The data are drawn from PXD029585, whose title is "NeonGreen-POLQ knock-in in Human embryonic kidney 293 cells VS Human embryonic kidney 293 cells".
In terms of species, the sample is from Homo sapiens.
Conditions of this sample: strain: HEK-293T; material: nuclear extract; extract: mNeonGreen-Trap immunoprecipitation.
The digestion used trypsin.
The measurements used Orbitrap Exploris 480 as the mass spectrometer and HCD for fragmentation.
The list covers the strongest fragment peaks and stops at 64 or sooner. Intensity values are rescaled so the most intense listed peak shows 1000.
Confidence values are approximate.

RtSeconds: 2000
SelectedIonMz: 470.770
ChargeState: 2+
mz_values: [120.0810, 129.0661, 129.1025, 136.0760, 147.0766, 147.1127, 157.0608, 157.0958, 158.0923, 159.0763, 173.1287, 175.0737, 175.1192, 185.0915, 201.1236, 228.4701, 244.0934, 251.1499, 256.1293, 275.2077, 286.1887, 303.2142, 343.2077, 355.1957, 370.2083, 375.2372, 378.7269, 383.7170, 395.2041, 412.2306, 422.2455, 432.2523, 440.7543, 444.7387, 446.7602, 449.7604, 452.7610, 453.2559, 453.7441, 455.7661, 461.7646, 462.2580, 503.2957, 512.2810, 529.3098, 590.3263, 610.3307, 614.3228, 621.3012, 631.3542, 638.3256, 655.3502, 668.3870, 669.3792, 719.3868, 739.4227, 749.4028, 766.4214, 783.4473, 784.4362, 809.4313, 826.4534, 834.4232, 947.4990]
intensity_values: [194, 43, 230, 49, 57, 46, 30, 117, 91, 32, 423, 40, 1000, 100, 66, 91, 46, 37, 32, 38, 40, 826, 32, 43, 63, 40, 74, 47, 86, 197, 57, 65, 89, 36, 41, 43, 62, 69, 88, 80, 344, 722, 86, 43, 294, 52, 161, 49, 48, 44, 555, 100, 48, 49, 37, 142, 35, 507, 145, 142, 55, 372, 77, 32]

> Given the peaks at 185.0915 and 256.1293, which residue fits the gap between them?
Gap of 71.0378 observed, consistent with residue mass 71.0371 for alanine (A).

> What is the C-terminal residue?
R, arginine.

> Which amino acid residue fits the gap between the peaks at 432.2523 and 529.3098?
Delta = 97.0575; match: proline (P) (residue mass 97.0528).

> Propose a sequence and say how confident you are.
(ac)-AAARPSLGR
Certainty: 0.99

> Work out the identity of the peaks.
  175.1192 y1
  432.2523 y4
  529.3098 y5
  343.2077 y6++
  378.7269 y7++
  185.0915 b2
  256.1293 b3
  412.2306 b4
  766.4214 b8
  383.7170 b8++
  158.0923 y1-NH3
  512.2810 y5-NH3
  668.3870 y6-NH3
  739.4227 y7-NH3
  395.2041 b4-NH3
  157.0958 a2
  461.7646 p-H2O++
  462.2580 p-NH3++
  173.1287 internal SL-CO
  201.1236 internal SL
  355.1957 internal PSLG

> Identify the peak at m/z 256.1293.
m/z 256.1293: b3, the first 3 residues (AAA), charge 1+.